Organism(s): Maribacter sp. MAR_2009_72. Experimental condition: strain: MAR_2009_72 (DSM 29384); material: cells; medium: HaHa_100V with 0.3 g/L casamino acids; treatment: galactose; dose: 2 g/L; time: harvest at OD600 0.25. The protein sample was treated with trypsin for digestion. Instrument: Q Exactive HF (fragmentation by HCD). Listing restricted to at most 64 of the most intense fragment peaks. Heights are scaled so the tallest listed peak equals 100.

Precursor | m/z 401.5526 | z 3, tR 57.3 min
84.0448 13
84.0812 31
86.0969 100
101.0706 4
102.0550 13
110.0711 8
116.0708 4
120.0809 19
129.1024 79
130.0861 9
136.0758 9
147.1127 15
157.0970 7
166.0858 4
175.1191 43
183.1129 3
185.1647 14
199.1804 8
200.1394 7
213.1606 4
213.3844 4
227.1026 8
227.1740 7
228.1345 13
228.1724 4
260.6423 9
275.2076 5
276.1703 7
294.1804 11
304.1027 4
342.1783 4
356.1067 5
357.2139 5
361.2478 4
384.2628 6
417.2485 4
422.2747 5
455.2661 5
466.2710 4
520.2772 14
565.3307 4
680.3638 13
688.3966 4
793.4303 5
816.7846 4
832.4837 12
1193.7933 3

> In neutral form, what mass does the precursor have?
Using (m/z − 1.00728) × 3, the mass is 1201.636 Da.

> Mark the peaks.
* 84.0448 = Imm-E-H2O
* 84.0812 = Imm-K-NH3
* 86.0969 = Imm-L/I
* 102.0550 = Imm-E
* 120.0809 = Imm-F
* 129.1024 = y1-H2O
* 130.0861 = y1-NH3
* 147.1127 = y1
* 200.1394 = a2
* 228.1345 = b2
* 260.6423 = y4^2
* 276.1703 = y2-H2O
* 294.1804 = y2
* 342.1783 = b3
* 455.2661 = b4
* 520.2772 = y4

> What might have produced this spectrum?
NLNIEVPEFK 85% / NLNLEVPEFK 15%

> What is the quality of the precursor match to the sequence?
The m/z should be 401.5520 in theory, so the error is +1.4 ppm.

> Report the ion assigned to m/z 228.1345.
What appears at m/z 228.1345 is b2, namely the first 2 residues (NL), charge 1+.

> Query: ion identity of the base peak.
What appears at m/z 86.0969 is Imm-L/I, namely the immonium ion of leucine or isoleucine.

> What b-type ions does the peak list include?
b2, b3 and b4.